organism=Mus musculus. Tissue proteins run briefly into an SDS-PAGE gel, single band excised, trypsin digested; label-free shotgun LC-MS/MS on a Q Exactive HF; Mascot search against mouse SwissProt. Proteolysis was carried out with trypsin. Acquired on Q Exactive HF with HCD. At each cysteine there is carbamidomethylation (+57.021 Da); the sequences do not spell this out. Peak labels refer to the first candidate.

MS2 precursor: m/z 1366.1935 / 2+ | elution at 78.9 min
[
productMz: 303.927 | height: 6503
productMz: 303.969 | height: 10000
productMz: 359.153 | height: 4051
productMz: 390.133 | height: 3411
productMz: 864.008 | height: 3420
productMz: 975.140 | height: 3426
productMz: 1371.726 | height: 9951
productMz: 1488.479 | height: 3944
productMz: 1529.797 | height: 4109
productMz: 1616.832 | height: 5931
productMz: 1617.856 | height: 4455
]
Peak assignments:
1371.726: y11
1529.797: y13
1616.832: y14
359.153: b4
Peptide: GSDVILQCEISGTPPFEVVWVKDR
Probability: 60%
Observed mass: 2730.372 Da